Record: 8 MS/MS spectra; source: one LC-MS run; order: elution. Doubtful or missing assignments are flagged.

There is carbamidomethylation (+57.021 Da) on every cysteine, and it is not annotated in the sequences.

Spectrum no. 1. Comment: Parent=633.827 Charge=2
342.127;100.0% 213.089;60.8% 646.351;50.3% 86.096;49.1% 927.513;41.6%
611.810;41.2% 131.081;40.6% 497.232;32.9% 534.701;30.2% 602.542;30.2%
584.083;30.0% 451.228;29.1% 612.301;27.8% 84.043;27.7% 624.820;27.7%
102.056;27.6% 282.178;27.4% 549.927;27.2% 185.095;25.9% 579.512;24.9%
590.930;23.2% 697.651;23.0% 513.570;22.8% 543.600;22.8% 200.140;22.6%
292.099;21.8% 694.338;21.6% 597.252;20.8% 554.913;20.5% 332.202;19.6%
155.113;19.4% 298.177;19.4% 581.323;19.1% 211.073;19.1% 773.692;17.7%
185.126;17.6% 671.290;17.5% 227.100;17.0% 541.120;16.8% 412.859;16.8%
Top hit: TQLSDLSEPVR with a sodium ion in place of a proton (+21.982 Da) (unlocalised) (40%); alternatively something else (60%)
Fragment annotation: 84.04 is immonium E-H2O, 86.10 is immonium L/I, 102.06 is immonium E, 213.09 is b2-NH3, 624.82 is p-H2O++

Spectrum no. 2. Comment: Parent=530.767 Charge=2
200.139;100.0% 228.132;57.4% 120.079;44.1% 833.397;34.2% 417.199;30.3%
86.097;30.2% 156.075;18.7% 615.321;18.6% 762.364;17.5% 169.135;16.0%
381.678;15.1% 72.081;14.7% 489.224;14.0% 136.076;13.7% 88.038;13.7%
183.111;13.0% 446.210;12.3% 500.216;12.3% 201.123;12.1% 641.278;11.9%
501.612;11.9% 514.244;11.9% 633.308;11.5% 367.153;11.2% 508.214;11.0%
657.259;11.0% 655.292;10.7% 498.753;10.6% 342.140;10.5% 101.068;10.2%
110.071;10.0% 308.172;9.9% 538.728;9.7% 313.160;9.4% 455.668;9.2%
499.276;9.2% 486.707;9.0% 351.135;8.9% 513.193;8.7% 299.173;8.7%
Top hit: NLAM[Oxidation]FAAAVH (35%); alternatively something else (65%)
Fragment annotation: 72.08 is immonium V, 86.10 is immonium L/I, 110.07 is immonium H, 120.08 is immonium F, 156.08 is y1, 200.14 is a2, 228.13 is b2, 299.17 is b3, 308.17 is y6++, 381.68 is y7++, 417.20 is y8++, 446.21 is b4, 615.32 is y6, 762.36 is y7, 833.40 is y8

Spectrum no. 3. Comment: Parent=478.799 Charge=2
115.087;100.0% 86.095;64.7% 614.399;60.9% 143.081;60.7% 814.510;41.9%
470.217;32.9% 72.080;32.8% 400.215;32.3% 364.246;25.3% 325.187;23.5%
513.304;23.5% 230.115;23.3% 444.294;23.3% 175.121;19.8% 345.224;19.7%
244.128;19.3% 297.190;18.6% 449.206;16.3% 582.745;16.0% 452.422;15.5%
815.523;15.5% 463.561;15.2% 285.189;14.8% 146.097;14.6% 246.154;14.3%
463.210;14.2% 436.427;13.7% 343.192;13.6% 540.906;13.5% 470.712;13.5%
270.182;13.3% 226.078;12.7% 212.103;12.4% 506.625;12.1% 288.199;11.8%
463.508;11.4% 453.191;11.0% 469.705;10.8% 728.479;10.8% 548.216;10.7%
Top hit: [Carbamyl]-VSLGLVVAR (90%)
Fragment annotation: 72.08 is immonium V, 86.10 is immonium L/I, 115.09 is a1, 143.08 is b1, 175.12 is y1, 212.10 is b2-H2O, 230.12 is b2, 246.15 is y2, 270.18 is int. GLV, 325.19 is b3-H2O, 343.19 is b3, 345.22 is y3, 364.25 is y7++, 400.22 is b4, 444.29 is y4, 513.30 is b5, 614.40 is y6, 814.51 is y8

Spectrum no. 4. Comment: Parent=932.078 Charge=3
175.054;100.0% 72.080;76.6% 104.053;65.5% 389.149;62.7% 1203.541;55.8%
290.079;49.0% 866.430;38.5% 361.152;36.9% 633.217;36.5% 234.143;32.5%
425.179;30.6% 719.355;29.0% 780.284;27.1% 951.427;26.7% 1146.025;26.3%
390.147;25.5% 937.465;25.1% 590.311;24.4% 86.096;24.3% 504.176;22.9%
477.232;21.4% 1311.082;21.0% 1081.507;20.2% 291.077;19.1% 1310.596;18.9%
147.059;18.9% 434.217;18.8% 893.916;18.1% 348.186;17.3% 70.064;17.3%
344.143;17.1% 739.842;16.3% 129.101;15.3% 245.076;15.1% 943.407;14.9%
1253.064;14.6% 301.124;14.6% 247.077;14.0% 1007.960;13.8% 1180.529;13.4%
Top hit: [Carbamyl]-MDVDEFIDTHAPAEGGEAFELENSK (90%)
Fragment annotation: 70.06 is immonium P, 72.08 is immonium V, 86.10 is immonium L/I, 104.05 is immonium M, 129.10 is y1-H2O, 147.06 is a1, 175.05 is b1, 234.14 is y2, 245.08 is int. DE, 290.08 is b2, 344.14 is int. VDE, 348.19 is y3, 361.15 is a3, 389.15 is b3, 425.18 is int. DTHA, 477.23 is y4, 504.18 is b4, 590.31 is y5, 633.22 is b5, 719.36 is y6, 780.28 is b6, 866.43 is y7, 893.92 is y17++, 937.47 is y8, 951.43 is y18++, 1007.96 is y19++, 1081.51 is y20++, 1146.03 is y21++, 1180.53 is y11, 1203.54 is y22++, 1253.06 is y23++, 1310.60 is y24++

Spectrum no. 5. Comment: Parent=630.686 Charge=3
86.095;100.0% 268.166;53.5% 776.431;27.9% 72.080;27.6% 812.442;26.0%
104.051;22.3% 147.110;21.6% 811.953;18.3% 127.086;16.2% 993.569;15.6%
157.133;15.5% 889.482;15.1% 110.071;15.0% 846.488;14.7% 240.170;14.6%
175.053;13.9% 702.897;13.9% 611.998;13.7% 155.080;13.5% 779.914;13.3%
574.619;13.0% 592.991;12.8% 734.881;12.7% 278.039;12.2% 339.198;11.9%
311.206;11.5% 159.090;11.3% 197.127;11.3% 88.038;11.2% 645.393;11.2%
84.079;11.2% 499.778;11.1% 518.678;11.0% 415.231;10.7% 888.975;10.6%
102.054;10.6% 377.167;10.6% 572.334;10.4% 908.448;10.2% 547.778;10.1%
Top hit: [Delta:H(2)C(2)]-IGAAFDFGTLRPILTSGK (35%); alternatively something else (65%)
Fragment annotation: 86.10 is immonium L/I, 88.04 is immonium D, 147.11 is y1, 197.13 is b2, 240.17 is a3, 268.17 is b3, 311.21 is a4, 339.20 is b4, 645.39 is y12++, 702.90 is y13++, 776.43 is y14++, 811.95 is y15++

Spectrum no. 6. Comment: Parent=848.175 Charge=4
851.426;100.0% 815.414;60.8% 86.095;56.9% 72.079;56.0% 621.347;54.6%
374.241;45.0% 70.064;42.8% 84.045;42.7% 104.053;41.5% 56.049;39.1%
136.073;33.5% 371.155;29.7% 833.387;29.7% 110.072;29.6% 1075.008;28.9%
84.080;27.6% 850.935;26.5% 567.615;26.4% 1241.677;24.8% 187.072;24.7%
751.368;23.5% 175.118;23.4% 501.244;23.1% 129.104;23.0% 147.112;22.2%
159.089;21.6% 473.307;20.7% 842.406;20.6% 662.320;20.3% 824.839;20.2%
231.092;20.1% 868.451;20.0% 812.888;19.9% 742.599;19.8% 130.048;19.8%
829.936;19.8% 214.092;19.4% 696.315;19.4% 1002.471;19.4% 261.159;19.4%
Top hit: unknown

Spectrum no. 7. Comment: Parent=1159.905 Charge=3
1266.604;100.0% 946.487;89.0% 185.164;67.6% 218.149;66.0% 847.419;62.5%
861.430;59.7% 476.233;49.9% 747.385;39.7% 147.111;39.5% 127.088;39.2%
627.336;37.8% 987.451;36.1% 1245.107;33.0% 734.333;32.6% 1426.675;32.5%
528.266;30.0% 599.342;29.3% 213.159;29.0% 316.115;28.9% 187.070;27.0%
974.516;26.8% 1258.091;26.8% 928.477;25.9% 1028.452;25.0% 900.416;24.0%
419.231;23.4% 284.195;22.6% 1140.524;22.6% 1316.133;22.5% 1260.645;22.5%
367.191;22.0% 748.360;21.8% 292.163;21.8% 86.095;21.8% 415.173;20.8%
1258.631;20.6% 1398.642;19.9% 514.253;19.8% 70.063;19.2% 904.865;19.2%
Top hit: IVADEVGYVPLSEDTQQEMLDK[Carbamyl]LNSAIEEAK (40%); alternatively something else (60%)
Fragment annotation: 70.06 is immonium P, 86.10 is immonium L/I, 147.11 is y1, 185.16 is a2, 187.07 is int. AD, 213.16 is b2, 218.15 is y2, 284.20 is b3, 316.12 is int. ADE, 419.23 is int. VGYV, 476.23 is y4, 528.27 is b5, 627.34 is b6, 747.39 is y7, 847.42 is b8, 861.43 is y8, 928.48 is b9-H2O, 946.49 is b9, 974.52 is y9, 1258.09 is y22-NH3++, 1260.65 is y11, 1266.60 is y22++, 1316.13 is y23++

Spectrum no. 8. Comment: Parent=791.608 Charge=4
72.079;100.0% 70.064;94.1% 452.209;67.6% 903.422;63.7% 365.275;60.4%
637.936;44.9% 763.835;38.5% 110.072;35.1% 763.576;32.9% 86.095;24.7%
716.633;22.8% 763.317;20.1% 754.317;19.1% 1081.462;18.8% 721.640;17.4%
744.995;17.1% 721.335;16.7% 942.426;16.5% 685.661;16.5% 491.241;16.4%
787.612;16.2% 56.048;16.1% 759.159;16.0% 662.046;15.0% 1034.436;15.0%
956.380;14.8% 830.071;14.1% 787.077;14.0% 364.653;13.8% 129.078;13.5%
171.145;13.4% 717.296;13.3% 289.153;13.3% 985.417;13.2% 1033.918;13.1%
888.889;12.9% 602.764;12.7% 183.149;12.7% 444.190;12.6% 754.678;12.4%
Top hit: LPEDEIDSVVGVVENFEDHVPEWMANR with a calcium ion in place of two protons (+37.947 Da); the site is not settled (40%); alternatively something else (60%)
Fragment annotation: 70.06 is immonium P, 72.08 is immonium V, 86.10 is immonium L/I, 110.07 is immonium H, 183.15 is a2, 452.21 is y7++, 491.24 is y4, 903.42 is y7, 1033.92 is y17++, 1081.46 is b19++

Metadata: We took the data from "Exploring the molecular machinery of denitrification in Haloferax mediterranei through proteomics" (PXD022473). Source species: Haloferax mediterranei ATCC 33500. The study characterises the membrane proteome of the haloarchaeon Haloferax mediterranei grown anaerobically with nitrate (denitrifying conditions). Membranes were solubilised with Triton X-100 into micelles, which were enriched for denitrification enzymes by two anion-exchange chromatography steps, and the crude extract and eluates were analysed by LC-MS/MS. Membrane pellet solubilised with Triton X-100, enriched by DEAE-Sepharose then Q-Sepharose; TCA precipitation, reduction, alkylation, trypsin in-solution digestion, C18 desalting; Agilent 1290 LC with AdvanceBio peptide mapping column, 6550 QTOF, positive ESI, Auto MS/MS top 20. Conditions of this sample: strain: R-4 (ATCC 33500); material: membrane fraction (detergent micelles); genotype: wild type; treatment: anaerobic with 50 mM nitrate (denitrifying); time: 6 days anaerobic incubation; medium: 20% salt water with 0.5% yeast extract; extract: Triton X-100 solubilised membrane proteins; method: reversed-phase peptide LC, positive ESI QTOF, Auto MS/MS. The peptides result from digestion with trypsin. Fragmentation type: CID.